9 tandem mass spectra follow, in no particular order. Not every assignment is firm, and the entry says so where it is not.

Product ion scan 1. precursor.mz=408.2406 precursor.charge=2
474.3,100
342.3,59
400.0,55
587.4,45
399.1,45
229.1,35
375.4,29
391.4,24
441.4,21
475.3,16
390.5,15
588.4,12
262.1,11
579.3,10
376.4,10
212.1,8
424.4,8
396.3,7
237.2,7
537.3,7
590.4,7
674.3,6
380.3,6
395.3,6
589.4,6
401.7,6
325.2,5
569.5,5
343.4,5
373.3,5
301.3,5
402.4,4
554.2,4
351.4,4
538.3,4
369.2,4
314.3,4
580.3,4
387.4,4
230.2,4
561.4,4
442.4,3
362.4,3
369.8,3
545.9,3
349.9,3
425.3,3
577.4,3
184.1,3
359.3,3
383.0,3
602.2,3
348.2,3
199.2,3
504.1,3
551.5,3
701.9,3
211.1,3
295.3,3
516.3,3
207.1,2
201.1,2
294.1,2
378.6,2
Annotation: {"y4": 474.3, "b3": 342.3, "y5": 587.4, "parent-18^2": 399.1, "b2": 229.1, "y3": 375.4, "b4": 441.4, "y4 M+1": 475.3, "y5 M+1": 588.4, "y2": 262.1, "y3 M+1": 376.4, "b2-17": 212.1, "b4-17": 424.4, "b5-17": 537.3, "b3-17": 325.2, "y5-18": 569.5, "a3": 314.3, "b4 M+1": 442.4, "b4-17 M+1": 425.3, "b2-18": 211.1, "a2": 201.1}
Proposed peptide: NNIVISR
ID confidence: 80%
Competing matches: other (20%)

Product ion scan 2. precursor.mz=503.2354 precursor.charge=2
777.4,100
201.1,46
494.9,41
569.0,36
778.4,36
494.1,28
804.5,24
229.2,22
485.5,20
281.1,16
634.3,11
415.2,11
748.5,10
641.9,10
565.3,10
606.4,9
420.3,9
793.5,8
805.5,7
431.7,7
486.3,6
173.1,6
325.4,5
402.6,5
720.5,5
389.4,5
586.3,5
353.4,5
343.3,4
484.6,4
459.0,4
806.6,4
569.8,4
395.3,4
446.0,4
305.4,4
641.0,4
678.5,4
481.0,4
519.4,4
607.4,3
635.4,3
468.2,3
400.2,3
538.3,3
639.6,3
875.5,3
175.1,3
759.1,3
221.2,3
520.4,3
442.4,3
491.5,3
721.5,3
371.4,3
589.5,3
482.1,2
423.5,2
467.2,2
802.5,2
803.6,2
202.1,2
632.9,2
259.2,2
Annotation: {"y7": 777.4, "a2": 201.1, "y7 M+1": 778.4, "parent-18^2": 494.1, "b2": 229.2, "y5": 606.4, "y4": 420.3, "y6": 720.5, "b5": 586.3, "y3": 305.4, "y5 M+1": 607.4, "b4": 400.2, "y6 M+1": 721.5, "b7": 802.5}
Proposed peptide: DIGNWDTGK
ID confidence: 95%
Mods: none
Molecular formula: C43H64N12O16
Precursor mass error: -0.1 ppm
Stretches of unproven order: D1-I2, G8-K9

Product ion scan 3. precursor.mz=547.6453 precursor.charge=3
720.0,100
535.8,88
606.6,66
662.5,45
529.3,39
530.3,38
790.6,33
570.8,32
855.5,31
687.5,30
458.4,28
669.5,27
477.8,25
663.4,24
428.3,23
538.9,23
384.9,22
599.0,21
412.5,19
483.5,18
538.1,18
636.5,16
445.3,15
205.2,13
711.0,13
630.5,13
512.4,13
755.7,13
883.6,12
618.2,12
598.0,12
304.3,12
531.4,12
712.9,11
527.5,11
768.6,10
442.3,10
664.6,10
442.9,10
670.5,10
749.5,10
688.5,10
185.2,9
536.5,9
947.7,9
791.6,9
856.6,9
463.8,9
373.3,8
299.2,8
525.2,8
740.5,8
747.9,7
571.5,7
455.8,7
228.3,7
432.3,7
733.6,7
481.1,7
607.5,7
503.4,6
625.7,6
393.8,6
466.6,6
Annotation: none made
Proposed peptide: unidentified

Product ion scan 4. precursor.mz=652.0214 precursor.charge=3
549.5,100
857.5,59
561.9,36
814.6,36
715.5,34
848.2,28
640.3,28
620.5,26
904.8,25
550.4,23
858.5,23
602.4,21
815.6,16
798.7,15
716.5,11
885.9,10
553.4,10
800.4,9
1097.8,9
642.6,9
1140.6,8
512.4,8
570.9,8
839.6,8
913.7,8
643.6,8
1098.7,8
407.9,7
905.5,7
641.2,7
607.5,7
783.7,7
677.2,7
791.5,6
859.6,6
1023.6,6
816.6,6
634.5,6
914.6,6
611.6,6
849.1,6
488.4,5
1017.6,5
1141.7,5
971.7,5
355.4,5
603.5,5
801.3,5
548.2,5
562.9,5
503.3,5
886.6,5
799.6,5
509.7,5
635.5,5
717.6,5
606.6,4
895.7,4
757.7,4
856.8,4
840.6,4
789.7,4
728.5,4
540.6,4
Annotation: none made
Proposed peptide: unidentified

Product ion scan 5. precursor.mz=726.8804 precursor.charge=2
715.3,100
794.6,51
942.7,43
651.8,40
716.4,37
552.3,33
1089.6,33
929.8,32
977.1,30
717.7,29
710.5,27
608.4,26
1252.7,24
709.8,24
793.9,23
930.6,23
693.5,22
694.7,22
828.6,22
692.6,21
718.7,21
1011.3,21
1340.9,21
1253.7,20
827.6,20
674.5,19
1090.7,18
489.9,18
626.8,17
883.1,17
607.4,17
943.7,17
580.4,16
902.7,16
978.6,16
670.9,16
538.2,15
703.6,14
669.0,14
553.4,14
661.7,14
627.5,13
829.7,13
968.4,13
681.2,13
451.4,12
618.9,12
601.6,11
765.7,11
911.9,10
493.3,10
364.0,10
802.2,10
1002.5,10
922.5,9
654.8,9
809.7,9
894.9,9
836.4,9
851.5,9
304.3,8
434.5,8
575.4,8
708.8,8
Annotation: {"y5": 715.3, "y7": 942.7, "y5 M+1": 716.4, "y4": 552.3, "y8": 1089.6, "b5-17": 608.4, "y9": 1252.7, "y6": 828.6, "y9 M+1": 1253.7, "y8 M+1": 1090.7, "y7 M+1": 943.7, "y4 M+1": 553.4, "y6 M+1": 829.7, "y3": 451.4, "b4-18": 493.3, "b8": 1002.5}
Proposed peptide: ISYFNIYTYIR
ID confidence: 99%
Mods: none
Molecular formula: C71H101N15O18
Precursor mass error: +0.9 ppm
Stretches of unproven order: I1-S2, Y9-R11

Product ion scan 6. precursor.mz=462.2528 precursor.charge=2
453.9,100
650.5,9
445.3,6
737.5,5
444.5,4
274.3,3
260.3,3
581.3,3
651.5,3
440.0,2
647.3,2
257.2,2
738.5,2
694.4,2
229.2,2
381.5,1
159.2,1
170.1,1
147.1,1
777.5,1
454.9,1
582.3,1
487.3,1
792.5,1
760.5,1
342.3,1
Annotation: {"y5": 650.5, "y6": 737.5, "b2": 274.3, "y2": 260.3, "y5 M+1": 651.5, "b5-17": 647.3, "y6 M+1": 738.5, "b6": 777.5}
Proposed peptide: WSYNIIK
ID confidence: 90%
Mods: none
Molecular formula: C45H66N10O11
Precursor mass error: -0.2 ppm
Stretches of unproven order: Y3-I5

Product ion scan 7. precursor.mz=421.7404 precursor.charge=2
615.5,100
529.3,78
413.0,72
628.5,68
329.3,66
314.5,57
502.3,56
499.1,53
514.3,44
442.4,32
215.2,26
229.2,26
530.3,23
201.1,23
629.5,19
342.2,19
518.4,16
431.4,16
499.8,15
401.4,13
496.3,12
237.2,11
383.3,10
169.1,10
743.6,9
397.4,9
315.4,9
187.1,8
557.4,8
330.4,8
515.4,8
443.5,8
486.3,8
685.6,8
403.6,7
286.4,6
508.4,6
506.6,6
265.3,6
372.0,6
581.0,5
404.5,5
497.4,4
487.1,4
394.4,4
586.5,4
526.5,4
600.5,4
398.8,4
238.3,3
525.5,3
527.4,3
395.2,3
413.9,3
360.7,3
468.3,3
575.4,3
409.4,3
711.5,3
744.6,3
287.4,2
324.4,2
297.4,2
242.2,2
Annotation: {"y5": 529.3, "parent-18^2": 413.0, "y6": 628.5, "y3": 329.3, "b5": 514.3, "y4": 442.4, "b2": 215.2, "y5 M+1": 530.3, "y6 M+1": 629.5, "b4": 401.4, "b5-18": 496.3, "b4-18": 383.3, "y7": 743.6, "a2": 187.1, "b5 M+1": 515.4, "y4 M+1": 443.5, "a3": 286.4, "b5-18 M+1": 497.4, "y7 M+1": 744.6}
Proposed peptide: VDVSLPGR
ID confidence: 85%
Competing matches: other (15%)
Mods: none
Molecular formula: C36H63N11O12
Precursor mass error: +0.6 ppm
Stretches of unproven order: P6-R8

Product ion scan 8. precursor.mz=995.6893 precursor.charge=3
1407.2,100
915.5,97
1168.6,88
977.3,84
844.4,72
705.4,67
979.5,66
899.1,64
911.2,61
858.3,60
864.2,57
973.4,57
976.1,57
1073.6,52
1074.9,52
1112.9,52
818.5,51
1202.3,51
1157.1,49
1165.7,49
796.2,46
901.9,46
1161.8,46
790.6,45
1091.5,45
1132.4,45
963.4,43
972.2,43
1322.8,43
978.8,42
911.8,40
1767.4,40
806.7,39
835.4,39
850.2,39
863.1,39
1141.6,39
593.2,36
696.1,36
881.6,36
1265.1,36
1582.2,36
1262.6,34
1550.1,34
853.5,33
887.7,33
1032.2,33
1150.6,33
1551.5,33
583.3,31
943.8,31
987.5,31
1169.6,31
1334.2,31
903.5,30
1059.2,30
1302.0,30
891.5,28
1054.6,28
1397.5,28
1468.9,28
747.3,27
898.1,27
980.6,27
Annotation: none made
Proposed peptide: none found

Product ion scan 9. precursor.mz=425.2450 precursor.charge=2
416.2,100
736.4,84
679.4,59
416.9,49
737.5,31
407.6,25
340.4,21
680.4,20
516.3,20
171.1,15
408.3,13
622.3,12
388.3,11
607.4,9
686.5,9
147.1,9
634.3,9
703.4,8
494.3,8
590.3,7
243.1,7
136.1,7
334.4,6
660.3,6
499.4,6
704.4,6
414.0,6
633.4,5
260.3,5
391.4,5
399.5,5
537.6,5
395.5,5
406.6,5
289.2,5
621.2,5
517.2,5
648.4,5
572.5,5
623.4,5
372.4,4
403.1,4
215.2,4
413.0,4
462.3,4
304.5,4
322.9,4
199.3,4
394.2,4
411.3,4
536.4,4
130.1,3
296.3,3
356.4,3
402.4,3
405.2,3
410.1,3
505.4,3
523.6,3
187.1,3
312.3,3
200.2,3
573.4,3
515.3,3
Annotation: {"parent-18^2": 416.2, "y6": 736.4, "y5": 679.4, "y6 M+1": 737.5, "y5^2": 340.4, "y5 M+1": 680.4, "y4": 516.3, "b2": 171.1, "y3": 388.3, "b6-17": 686.5, "y1": 147.1, "b6": 703.4, "b5": 590.3, "Imm-Y": 136.1, "y2": 260.3, "y4 M+1": 517.2, "b4": 462.3}
Proposed peptide: IGYQQIK
ID confidence: 90%
Mods: none
Molecular formula: C39H64N10O11
Precursor mass error: -0.2 ppm
Stretches of unproven order: none

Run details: Organisms in this study: Bathymodiolus thermophilus and Bathymodiolus azoricus. Recorded for this sample: material: gill tissue. Digestion of the proteins employed trypsin. Fragment tolerance: 0.5 m/z.